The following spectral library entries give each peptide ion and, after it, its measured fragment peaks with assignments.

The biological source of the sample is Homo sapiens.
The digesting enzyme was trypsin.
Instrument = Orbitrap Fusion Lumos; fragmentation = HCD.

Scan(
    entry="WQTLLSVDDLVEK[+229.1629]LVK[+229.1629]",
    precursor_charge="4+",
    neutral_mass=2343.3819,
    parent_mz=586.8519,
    masses=[120.0807, 159.0915, 159.1127, 178.3163, 178.3364, 185.1648, 187.1076, 187.1441, 201.1234, 204.1129, 215.1021, 215.1393, 229.1185, 230.1703, 293.6924, 298.1190, 302.1350, 313.2444, 315.1459, 328.2238, 330.1301, 330.2711, 344.1459, 376.2767, 386.2622, 398.1841, 416.1945, 417.1634, 456.2816, 473.3475, 475.3452, 487.3091, 511.2679, 512.2548, 515.3030, 528.8645, 529.2778, 537.3682, 537.8694, 580.2897, 598.3037, 600.3921, 614.3690, 624.3549, 625.3417, 642.3627, 643.9464, 671.4626, 699.4615, 701.4583, 711.3838, 729.3957, 744.3812, 758.9731, 808.5090, 810.4508, 852.0212, 917.6050, 920.6091, 929.5093, 1016.6714, 1019.6823, 1040.5088, 1058.5148],
    heights=[4, 14, 8, 4, 6, 4, 6, 5, 7, 3, 3, 5, 5, 31, 4, 8, 4, 3, 14, 3, 6, 3, 3, 54, 3, 7, 8, 7, 3, 34, 40, 20, 9, 4, 7, 12, 6, 4, 100, 4, 4, 6, 5, 4, 5, 9, 18, 3, 8, 19, 10, 4, 3, 29, 3, 3, 4, 7, 4, 3, 7, 4, 3, 12],
    ion=["", "imm W", "int SV-CO", "", "", "", "int SV", "int TL-CO", "int LS", "", "int VD", "int TL", "int DL", "cleaved tag", "", "b2-NH3", "int SVD", "", "b2", "int TLL", "int VDD", "", "int DDL", "y1", "", "b3-H2O", "b3", "int SVDD", "int QTLL", "y4 2+", "y2", "int EK[+229.1629]", "b4-H2O", "b4-NH3", "", "y5-H2O 2+", "b4", "", "y5 2+", "", "", "int EK[+229.1629]L", "a5", "b5-H2O", "b5-NH3", "b5", "y7 2+", "", "int LVEK[+229.1629]", "y8 2+", "b6-H2O", "b6", "", "y9 2+", "y10 2+", "b7-H2O", "y11 2+", "", "", "", "", "", "b9-H2O", "b9"]
)
Probability correct: 98%

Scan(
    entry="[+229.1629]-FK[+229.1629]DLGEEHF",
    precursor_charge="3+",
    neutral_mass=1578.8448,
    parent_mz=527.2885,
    masses=[110.0707, 120.0802, 132.0764, 136.0750, 156.0759, 171.1122, 175.1182, 178.3265, 198.0865, 209.0542, 221.1025, 226.0816, 230.1696, 243.1078, 249.0976, 257.1378, 267.1089, 280.1282, 285.1339, 303.1448, 322.1870, 342.1779, 367.7502, 376.2726, 376.7575, 378.1796, 396.1870, 425.2653, 447.3133, 463.2652, 472.2626, 472.5960, 478.2668, 478.5995, 481.8070, 510.3178, 536.8283, 560.8414, 574.8395, 575.3408, 585.3828, 616.3456, 625.3628, 625.8651, 630.3381, 639.3600, 639.8616, 694.4001, 712.3627, 712.8754, 713.3738, 715.4006, 716.4236, 896.4680, 897.4741, 898.4835, 965.5623, 992.5447, 993.5479, 994.5551, 1094.5898, 1121.5830, 1122.5927, 1148.6655],
    heights=[100, 15, 4, 6, 8, 3, 8, 21, 4, 3, 6, 5, 24, 9, 8, 3, 9, 3, 6, 19, 3, 3, 3, 7, 4, 3, 7, 46, 4, 6, 6, 9, 6, 11, 8, 19, 4, 31, 64, 64, 6, 6, 37, 48, 5, 62, 81, 8, 4, 3, 5, 4, 5, 4, 8, 9, 3, 4, 6, 6, 3, 5, 10, 3],
    ion=["imm H", "imm F", "", "", "", "", "", "", "", "", "", "", "cleaved tag", "", "", "", "", "", "y2-H2O", "y2", "", "", "b2 2+", "", "", "", "", "b3 2+", "", "", "", "", "", "", "b4 2+", "b5 2+", "", "", "b6 2+", "b6 2+ M+1", "", "", "", "", "", "b7 2+", "b7 2+ M+1", "", "", "", "", "", "", "", "", "", "", "", "", "", "", "", "", "b6"]
)
Probability correct: 95%

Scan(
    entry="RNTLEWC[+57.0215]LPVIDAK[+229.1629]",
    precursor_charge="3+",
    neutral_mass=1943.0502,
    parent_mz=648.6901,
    masses=[110.0712, 120.0807, 133.0429, 136.0755, 159.0915, 166.0611, 169.1335, 175.1183, 178.3164, 178.3363, 187.0865, 197.1284, 201.1237, 230.1703, 310.2128, 343.2556, 359.2138, 376.2765, 400.7073, 425.2406, 436.2769, 446.3112, 447.3137, 472.2988, 480.7217, 485.2826, 560.3983, 562.3404, 602.3630, 614.3270, 631.3518, 635.3601, 644.1301, 675.4243, 683.3883, 724.4196, 729.1063, 740.3685, 764.4036, 765.4193, 771.4590, 772.4119, 774.4930, 800.4052, 809.4932, 817.4349, 827.4970, 831.3790, 836.4620, 837.4907, 855.7851, 869.4256, 871.5447, 894.4692, 927.4705, 932.4415, 943.4077, 960.4349, 967.4973, 1028.4983, 1045.5239, 1073.5183, 1241.6454, 1269.6359],
    heights=[8, 11, 13, 20, 22, 7, 46, 4, 7, 10, 6, 27, 5, 38, 7, 5, 4, 38, 4, 8, 13, 4, 100, 8, 6, 9, 5, 90, 4, 49, 5, 8, 5, 90, 5, 4, 4, 25, 14, 13, 5, 6, 21, 27, 5, 5, 3, 9, 6, 12, 5, 51, 91, 5, 4, 21, 3, 55, 5, 5, 85, 56, 15, 12],
    ion=["", "", "imm C(cam)", "", "imm W", "", "int PV-CO", "", "", "", "", "int PV", "", "cleaved tag", "int LPV", "", "", "y1", "b6 2+", "int PVID", "y6 2+", "", "y2", "", "b7 2+", "b4", "", "y3", "", "b5", "", "", "", "y4", "", "", "", "b12-H2O 2+", "", "", "", "a6", "y5", "b6", "", "", "", "", "", "", "", "", "y6", "", "", "a7", "b7-NH3", "b7", "", "", "a8", "b8", "a10", "b10"]
)
Probability correct: 99%

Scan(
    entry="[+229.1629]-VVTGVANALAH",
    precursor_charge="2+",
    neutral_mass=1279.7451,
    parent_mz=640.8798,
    masses=[110.0713, 136.0757, 156.0769, 158.0927, 178.3262, 181.1085, 186.0874, 192.0764, 209.1036, 212.1033, 227.1142, 230.1707, 257.1249, 284.6871, 301.2442, 329.2386, 340.1987, 343.2273, 378.7458, 400.3141, 411.2396, 413.2599, 428.3082, 435.7675, 445.7416, 471.2859, 471.3584, 497.2371, 502.2760, 525.2739, 529.3561, 568.3697, 586.3777, 596.3189, 613.3314, 616.3506, 631.8794, 657.4513, 684.4447, 685.4464, 753.4083, 754.4225, 756.4832, 756.6389, 773.5017, 825.5038, 837.4498, 842.5347, 853.4677, 870.5251, 871.5073, 897.5464, 913.5684, 941.5628, 952.5204, 1009.6208, 1026.6509, 1037.6212, 1054.6453, 1097.6908, 1108.6467, 1123.6329, 1124.6552, 1125.6808],
    heights=[40, 2, 100, 2, 11, 3, 9, 2, 12, 2, 45, 18, 2, 2, 9, 18, 6, 7, 12, 3, 2, 2, 16, 5, 3, 24, 1, 2, 2, 2, 11, 2, 32, 3, 2, 2, 2, 11, 2, 54, 3, 2, 48, 1, 2, 2, 1, 4, 1, 49, 3, 2, 7, 67, 1, 3, 3, 2, 29, 2, 2, 1, 2, 15],
    ion=["imm H", "", "y1", "int AN-CO", "", "", "int AN", "", "y2-H2O", "", "y2", "cleaved tag", "int ANA", "", "a1", "b1", "y3", "", "", "a2", "y4", "", "b2", "", "", "", "", "", "", "y5", "b3", "b4-H2O", "b4", "y6", "", "", "parent-H2O 2+", "a5", "", "b5", "", "", "b6", "", "", "", "", "a7", "", "b7", "", "", "a8", "b8", "y10", "", "a9", "b9-NH3", "b9", "a10", "", "", "", "b10"]
)
Probability correct: 99%

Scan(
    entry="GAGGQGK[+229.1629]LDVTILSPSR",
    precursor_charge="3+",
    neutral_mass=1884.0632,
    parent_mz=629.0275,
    masses=[110.0706, 120.0801, 136.0749, 175.1181, 178.3259, 186.1228, 201.1230, 226.1181, 230.1693, 288.1482, 342.1766, 358.2288, 359.2035, 376.2753, 384.2217, 384.7165, 415.2507, 429.2127, 435.7703, 440.7638, 446.2357, 449.7690, 472.2725, 489.2975, 507.2829, 514.7557, 541.3112, 542.8196, 556.8172, 559.3196, 572.3353, 575.3436, 598.3370, 600.3300, 612.3226, 620.8321, 623.0226, 625.7982, 626.3012, 632.8595, 640.3260, 657.3520, 661.3145, 661.8179, 672.4040, 674.3783, 696.8334, 697.3355, 723.3947, 755.4302, 764.3982, 771.3557, 773.4520, 785.4464, 787.4126, 828.4698, 843.4169, 864.4818, 865.4742, 872.5192, 969.5408, 987.5467, 1013.5541, 1100.6317],
    heights=[11, 11, 8, 17, 14, 32, 5, 7, 34, 6, 23, 8, 14, 6, 16, 6, 13, 10, 10, 35, 32, 43, 28, 13, 53, 7, 6, 16, 9, 49, 22, 7, 7, 62, 8, 6, 7, 6, 9, 11, 20, 74, 8, 11, 40, 57, 7, 13, 5, 7, 6, 6, 100, 28, 7, 5, 7, 6, 8, 54, 7, 95, 5, 54],
    ion=["", "", "", "y1", "", "", "int VT", "", "cleaved tag", "", "y3-NH3", "", "y3", "", "b7-H2O 2+", "b7-NH3 2+", "", "y4-NH3", "", "b8-H2O 2+", "y4", "b8 2+", "", "", "b9 2+", "", "y5-H2O", "", "b10 2+", "y5", "", "", "b11-H2O 2+", "", "", "", "parent-H2O 3+", "", "", "", "", "", "", "", "y6", "", "", "", "", "", "", "", "y7", "b7", "", "", "", "", "", "y8", "y9-H2O", "y9", "b9", "y10"]
)
Probability correct: 99%